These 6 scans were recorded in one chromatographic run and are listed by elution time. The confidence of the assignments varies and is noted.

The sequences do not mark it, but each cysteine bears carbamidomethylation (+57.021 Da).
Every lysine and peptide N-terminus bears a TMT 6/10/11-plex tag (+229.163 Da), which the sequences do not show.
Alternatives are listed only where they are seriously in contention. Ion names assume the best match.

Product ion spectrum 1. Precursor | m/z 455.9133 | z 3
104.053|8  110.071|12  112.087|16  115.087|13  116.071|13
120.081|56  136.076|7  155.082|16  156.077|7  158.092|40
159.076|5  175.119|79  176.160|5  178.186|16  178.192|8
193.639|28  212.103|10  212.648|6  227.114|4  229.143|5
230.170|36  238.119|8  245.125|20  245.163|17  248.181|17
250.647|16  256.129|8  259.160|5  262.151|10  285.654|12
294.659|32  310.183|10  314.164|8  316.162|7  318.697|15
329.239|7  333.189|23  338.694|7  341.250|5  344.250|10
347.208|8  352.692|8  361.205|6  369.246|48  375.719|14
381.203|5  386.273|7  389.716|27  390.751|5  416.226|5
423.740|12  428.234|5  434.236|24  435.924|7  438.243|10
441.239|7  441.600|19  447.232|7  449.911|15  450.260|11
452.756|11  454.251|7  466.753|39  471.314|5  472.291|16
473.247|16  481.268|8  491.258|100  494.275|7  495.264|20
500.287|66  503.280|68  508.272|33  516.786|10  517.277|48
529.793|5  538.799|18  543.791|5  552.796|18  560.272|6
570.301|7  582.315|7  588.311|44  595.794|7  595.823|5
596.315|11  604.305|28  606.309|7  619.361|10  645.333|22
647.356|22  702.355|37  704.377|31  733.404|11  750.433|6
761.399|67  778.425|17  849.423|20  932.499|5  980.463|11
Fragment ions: [(175.119, "y1+ +R"), (262.151, "y2+ +S"), (333.189, "y3+ +A"), (434.236, "y4+ +T"), (491.258, "y5+ +G"), (588.311, "y6+ +P"), (294.659, "y6++"), (645.333, "y7+ +G"), (702.355, "y8+ +G"), (849.423, "y9+ +F"), (980.463, "y10+ +M"), (386.273, "b1+ +R"), (193.639, "b1++"), (259.160, "b2++ +M"), (361.205, "b4++ +FG"), (778.425, "b5+ +G"), (389.716, "b5++"), (438.243, "b6++ +P"), (932.499, "b7+ +G"), (466.753, "b7++"), (517.277, "b8++ +T"), (552.796, "b9++ +A"), (596.315, "b10++ +S"), (158.092, "y1-NH3+"), (245.125, "y2-NH3+"), (316.162, "y3-NH3+"), (416.226, "y4-H2O+"), (473.247, "y5-H2O+"), (570.301, "y6-H2O+"), (285.654, "y6-H2O++"), (314.164, "y7-H2O++"), (500.287, "b2-NH3+"), (250.647, "b2-NH3++"), (647.356, "b3-NH3+"), (704.377, "b4-NH3+"), (352.692, "b4-NH3++"), (761.399, "b5-NH3+"), (381.203, "b5-NH3++"), (508.272, "b8-H2O++"), (543.791, "b9-H2O++"), (750.433, "a5+"), (449.911, "prec-H2O+++"), (155.082, "int GP"), (159.076, "int GT"), (212.103, "int GGP"), (238.119, "int PGT-H2O"), (256.129, "int PGT"), (104.053, "M immonium"), (112.087, "R-NH3 immonium"), (120.081, "F immonium"), (230.170, "cleaved tag")]
Match: RMFGGPGTASR
Match confidence: 99%
Elemental formula: C55[13C]4H97N18[15N]O16S | Theoretical neutral mass: 1364.7186 Da | Precursor error: -0.4 ppm | Share of listed intensity explained: 67% | Residues whose order the peaks leave open: none

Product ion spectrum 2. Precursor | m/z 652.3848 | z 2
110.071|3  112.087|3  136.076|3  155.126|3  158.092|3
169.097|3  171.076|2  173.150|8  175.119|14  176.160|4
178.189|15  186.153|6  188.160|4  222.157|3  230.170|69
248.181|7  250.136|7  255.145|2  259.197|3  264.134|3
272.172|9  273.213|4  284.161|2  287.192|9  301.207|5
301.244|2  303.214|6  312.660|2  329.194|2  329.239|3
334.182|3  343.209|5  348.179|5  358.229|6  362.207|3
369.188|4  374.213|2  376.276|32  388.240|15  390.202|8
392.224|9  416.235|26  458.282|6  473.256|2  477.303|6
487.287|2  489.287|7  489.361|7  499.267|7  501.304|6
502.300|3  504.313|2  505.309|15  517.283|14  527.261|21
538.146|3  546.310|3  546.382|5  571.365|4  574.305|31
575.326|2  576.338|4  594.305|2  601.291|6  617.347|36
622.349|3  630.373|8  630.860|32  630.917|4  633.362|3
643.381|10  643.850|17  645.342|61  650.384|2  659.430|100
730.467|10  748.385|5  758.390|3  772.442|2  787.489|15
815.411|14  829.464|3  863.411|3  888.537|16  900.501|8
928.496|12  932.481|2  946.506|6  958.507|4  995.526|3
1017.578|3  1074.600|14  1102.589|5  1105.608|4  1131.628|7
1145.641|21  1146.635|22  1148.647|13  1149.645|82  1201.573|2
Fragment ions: [(376.276, "y1+ +K"), (489.361, "y2+ +L"), (546.382, "y3+ +G"), (659.430, "y4+ +P(+15.99)"), (730.467, "y5+ +A"), (787.489, "y6+ +G"), (888.537, "y7+ +T"), (1017.578, "y8+ +E"), (287.192, "b1+ +G"), (416.235, "b2+ +E"), (517.283, "b3+ +T"), (574.305, "b4+ +G"), (645.342, "b5+ +A"), (758.390, "b6+ +P(+15.99)"), (815.411, "b7+ +G"), (928.496, "b8+ +L"), (499.267, "b3-H2O+"), (259.197, "a1+"), (388.240, "a2+"), (489.287, "a3+"), (546.310, "a4+"), (617.347, "a5+"), (900.501, "a8+"), (643.381, "prec-H2O++"), (284.161, "int P(+15.99)GL"), (230.170, "cleaved tag")]
Match: GETGAP(+15.99)GLK
Match confidence: 90%
Elemental formula: C51[13C]8H100N12[15N]2O18 | Theoretical neutral mass: 1302.7549 Da | Precursor error: +0.1 ppm | Share of listed intensity explained: 50% | Residues whose order the peaks leave open: none

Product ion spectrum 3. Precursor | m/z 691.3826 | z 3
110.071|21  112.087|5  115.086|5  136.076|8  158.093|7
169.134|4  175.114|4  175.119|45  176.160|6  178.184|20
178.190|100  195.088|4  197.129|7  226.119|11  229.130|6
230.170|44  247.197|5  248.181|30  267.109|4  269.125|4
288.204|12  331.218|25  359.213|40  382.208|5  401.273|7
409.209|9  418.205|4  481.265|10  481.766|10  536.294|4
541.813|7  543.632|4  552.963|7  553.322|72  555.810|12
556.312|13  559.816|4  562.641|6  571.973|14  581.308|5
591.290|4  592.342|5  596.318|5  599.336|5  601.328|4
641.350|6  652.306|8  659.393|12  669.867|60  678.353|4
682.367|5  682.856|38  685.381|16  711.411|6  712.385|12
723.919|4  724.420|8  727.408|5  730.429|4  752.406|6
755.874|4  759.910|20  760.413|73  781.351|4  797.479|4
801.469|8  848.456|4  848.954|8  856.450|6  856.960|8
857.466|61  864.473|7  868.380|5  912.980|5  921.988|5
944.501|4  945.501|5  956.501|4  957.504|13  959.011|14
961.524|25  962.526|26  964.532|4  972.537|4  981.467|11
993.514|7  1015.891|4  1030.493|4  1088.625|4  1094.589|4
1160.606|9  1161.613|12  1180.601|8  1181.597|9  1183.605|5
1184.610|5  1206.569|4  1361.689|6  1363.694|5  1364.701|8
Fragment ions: [(175.119, "y1+ +R"), (553.322, "y5+"), (864.473, "y8+ +PVD"), (961.524, "y9+ +P"), (481.265, "y9++"), (359.213, "b1+ +E"), (641.350, "b4+ +PQG"), (712.385, "b5+ +A"), (555.810, "b8++ +LER"), (759.910, "b12++"), (158.093, "y1-NH3+"), (229.130, "y2-NH3+"), (536.294, "y5-NH3+"), (944.501, "y9-NH3+"), (848.456, "y16-NH3++"), (331.218, "a1+"), (409.209, "int PPVD"), (110.071, "H immonium"), (112.087, "R-NH3 immonium"), (230.170, "cleaved tag"), (481.766, "y9++ isotope"), (556.312, "b8++ isotope"), (760.413, "b12++ isotope"), (848.954, "y16-NH3++ isotope"), (945.501, "y9-NH3+ isotope"), (962.526, "y9+ isotope")]
Match: EPQGALERPPVDHGLAR with an M+1 precursor
Match confidence: 99%
Elemental formula: C87[13C]4H148N27[15N]O27 | Theoretical neutral mass: 2070.1173 Da | Share of listed intensity explained: 41% | Residues whose order the peaks leave open: P2-G4, L6-R8, P10-D12, H13-A16

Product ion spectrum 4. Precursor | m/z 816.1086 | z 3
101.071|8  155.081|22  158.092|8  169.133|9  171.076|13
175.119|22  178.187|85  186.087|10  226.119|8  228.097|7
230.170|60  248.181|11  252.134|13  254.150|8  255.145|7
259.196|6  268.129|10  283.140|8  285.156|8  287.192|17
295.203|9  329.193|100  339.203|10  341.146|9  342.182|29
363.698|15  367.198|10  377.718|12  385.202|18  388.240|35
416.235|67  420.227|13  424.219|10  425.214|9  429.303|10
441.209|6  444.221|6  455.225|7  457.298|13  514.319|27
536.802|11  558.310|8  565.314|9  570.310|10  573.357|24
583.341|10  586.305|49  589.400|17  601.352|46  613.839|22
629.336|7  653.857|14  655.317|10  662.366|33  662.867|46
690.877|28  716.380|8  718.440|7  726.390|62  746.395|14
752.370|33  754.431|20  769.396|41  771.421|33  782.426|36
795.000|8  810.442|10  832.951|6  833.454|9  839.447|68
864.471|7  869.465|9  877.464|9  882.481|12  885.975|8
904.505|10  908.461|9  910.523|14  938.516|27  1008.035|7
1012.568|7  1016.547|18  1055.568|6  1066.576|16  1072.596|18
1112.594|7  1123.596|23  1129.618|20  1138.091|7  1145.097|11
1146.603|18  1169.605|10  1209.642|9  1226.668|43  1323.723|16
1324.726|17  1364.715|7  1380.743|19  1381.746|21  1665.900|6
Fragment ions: [(175.119, "y1+ +R"), (589.400, "y3+ +GK"), (295.203, "y3++"), (718.440, "y4+ +E"), (904.505, "y6+ +GE"), (1072.596, "y8+ +PA"), (536.802, "y8++"), (1129.618, "y9+ +G"), (565.314, "y9++"), (1226.668, "y10+ +P"), (613.839, "y10++"), (1323.723, "y11+ +P"), (662.366, "y11++"), (1380.743, "y12+ +G"), (690.877, "y12++"), (832.951, "y15++ +GVQ"), (882.481, "y16++ +V"), (287.192, "b1+ +G"), (416.235, "b2+ +E"), (586.305, "b4+ +P(+15.99)G"), (782.426, "b6+ +PV"), (839.447, "b7+ +G"), (938.516, "b8+ +V"), (1066.576, "b9+ +Q"), (1123.596, "b10+ +G"), (158.092, "y1-NH3+"), (1055.568, "y8-NH3+"), (1112.594, "y9-NH3+"), (1209.642, "y10-NH3+"), (653.857, "y11-NH3++"), (746.395, "y13-NH3++"), (259.196, "a1+"), (388.240, "a2+"), (558.310, "a4+"), (754.431, "a6+"), (910.523, "a8+"), (226.119, "int GPA"), (252.134, "int GPP"), (254.150, "int GPV"), (268.129, "int P(+15.99)GP"), (283.140, "int QGP"), (285.156, "int GVQ"), (367.198, "int P(+15.99)GPV"), (420.227, "int PPGPA"), (424.219, "int P(+15.99)GPVG"), (101.071, "Q immonium"), (230.170, "cleaved tag"), (662.867, "y11++ isotope"), (833.454, "y15++ isotope"), (1324.726, "y11+ isotope"), (1381.746, "y12+ isotope")]
Match: GEP(+15.99)GPVGVQGPPGPAGEEGKR
Match confidence: 70%
Also possible: none of these (confidence 30%)

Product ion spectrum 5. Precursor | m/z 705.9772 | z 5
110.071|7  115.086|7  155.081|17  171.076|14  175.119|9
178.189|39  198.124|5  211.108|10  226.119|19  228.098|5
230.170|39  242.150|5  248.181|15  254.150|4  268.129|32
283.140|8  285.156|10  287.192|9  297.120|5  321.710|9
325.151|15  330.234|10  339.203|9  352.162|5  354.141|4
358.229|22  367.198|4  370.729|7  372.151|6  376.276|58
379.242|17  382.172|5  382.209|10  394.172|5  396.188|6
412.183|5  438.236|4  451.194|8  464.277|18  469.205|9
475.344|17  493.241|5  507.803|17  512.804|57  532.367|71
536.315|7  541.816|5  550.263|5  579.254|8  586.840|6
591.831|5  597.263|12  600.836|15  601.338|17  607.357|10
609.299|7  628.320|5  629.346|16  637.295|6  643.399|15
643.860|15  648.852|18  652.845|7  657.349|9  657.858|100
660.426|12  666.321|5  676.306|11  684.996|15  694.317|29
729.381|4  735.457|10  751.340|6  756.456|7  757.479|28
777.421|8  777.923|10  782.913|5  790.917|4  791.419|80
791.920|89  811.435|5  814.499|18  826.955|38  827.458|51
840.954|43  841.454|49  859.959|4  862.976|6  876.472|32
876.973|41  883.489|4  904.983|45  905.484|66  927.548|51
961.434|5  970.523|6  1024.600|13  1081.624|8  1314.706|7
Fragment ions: [(376.276, "y1+ +K"), (475.344, "y2+ +V"), (532.367, "y3+ +G"), (660.426, "y4+ +Q"), (757.479, "y5+ +P"), (379.242, "y5++"), (814.499, "y6+ +G"), (927.548, "y7+ +P(+15.99)"), (464.277, "y7++"), (1024.600, "y8+ +P"), (512.804, "y8++"), (1081.624, "y9+ +G"), (287.192, "b1+ +G"), (358.229, "b2+ +A"), (507.803, "b6++"), (536.315, "b7++ +G"), (600.836, "b8++ +E"), (629.346, "b9++ +G"), (1314.706, "b10+ +G"), (657.858, "b10++"), (791.419, "b13++ +PP(+15.99)G"), (840.954, "b14++ +V"), (876.472, "b15++ +A"), (904.983, "b16++ +G"), (643.399, "y4-NH3+"), (370.729, "y5-NH3++"), (591.831, "b8-H2O++"), (648.852, "b10-H2O++"), (330.234, "a2+"), (155.081, "int GP"), (171.076, "int P(+15.99)G"), (198.124, "int PQ-CO"), (211.108, "int PP(+15.99)"), (226.119, "int PQ"), (228.098, "int P(+15.99)GG"), (268.129, "int GPP(+15.99)"), (283.140, "int GPQ"), (285.156, "int QGV"), (325.151, "int GGPP(+15.99)"), (367.198, "int PP(+15.99)GV"), (372.151, "int P(+15.99)GGSG"), (382.209, "int PQGV"), (396.188, "int P(+15.99)GPQ"), (412.183, "int PP(+15.99)GGS"), (438.236, "int PP(+15.99)GVA"), (469.205, "int PP(+15.99)GGSG"), (493.241, "int PP(+15.99)GPQ"), (550.263, "int PP(+15.99)GPQG"), (230.170, "cleaved tag"), (601.338, "b8++ isotope"), (791.920, "b13++ isotope"), (841.454, "b14++ isotope"), (876.973, "b15++ isotope"), (905.484, "b16++ isotope")]
Match: GAP(+15.99)GEKGEGGPP(+15.99)GVAGPP(+15.99)GGSGPAGPP(+15.99)GPQGVK
Match confidence: 60%
Also possible: none of these (confidence 40%)

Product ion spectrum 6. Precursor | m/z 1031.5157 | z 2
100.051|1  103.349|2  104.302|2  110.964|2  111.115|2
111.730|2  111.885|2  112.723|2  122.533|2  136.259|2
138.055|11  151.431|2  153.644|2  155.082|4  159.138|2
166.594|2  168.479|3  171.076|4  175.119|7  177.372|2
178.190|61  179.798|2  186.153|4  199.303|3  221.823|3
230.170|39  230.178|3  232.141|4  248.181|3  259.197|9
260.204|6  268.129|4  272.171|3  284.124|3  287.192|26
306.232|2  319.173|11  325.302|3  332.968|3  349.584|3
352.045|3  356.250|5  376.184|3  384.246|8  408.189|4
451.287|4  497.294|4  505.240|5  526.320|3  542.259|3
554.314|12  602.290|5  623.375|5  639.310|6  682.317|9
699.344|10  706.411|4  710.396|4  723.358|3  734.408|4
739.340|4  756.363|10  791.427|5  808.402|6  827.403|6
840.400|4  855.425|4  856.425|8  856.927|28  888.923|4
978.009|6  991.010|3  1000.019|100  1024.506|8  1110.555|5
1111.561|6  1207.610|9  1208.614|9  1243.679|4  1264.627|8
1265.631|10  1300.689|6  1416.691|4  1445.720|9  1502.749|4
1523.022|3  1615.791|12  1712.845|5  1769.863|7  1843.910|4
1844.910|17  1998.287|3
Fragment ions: [(175.119, "y1+ +R"), (232.141, "y2+ +G"), (319.173, "y3+ +S"), (505.240, "y5+ +GE"), (602.290, "y6+ +P"), (699.344, "y7+ +P"), (756.363, "y8+ +G"), (827.403, "y9+ +A"), (1110.555, "y12+ +P(+15.99)GL"), (1207.610, "y13+ +P"), (1264.627, "y14+ +G"), (287.192, "b1+ +G"), (384.246, "b2+ +P"), (497.294, "b3+ +P(+15.99)"), (554.314, "b4+ +G"), (855.425, "b7+ +PM(+15.99)G"), (682.317, "y7-NH3+"), (739.340, "y8-NH3+"), (734.408, "b6-CH4SO+"), (791.427, "b7-CH4SO+"), (259.197, "a1+"), (356.250, "a2+"), (526.320, "a4+"), (268.129, "int PP(+15.99)G"), (284.124, "int PGE"), (230.170, "cleaved tag"), (1111.561, "y12+ isotope"), (1208.614, "y13+ isotope"), (1265.631, "y14+ isotope")]
Match: GPP(+15.99)GPM(+15.99)GPP(+15.99)GLAGPPGESGR
Match confidence: 70%
Also possible: GPP(+15.99)GP(+15.99)MGPP(+15.99)GLAGPPGESGR (confidence 5%); none of these (confidence 25%)
Too few site-determining ions to place the modification firmly.

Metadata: Taxon: Homo sapiens. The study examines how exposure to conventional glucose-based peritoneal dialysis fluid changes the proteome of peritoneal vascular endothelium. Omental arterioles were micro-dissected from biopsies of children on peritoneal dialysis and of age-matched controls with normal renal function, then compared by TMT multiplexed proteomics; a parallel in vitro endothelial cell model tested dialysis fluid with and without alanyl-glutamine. Peptides were generated by digestion with trypsin. Instrument: Q Exactive; fragmentation: HCD.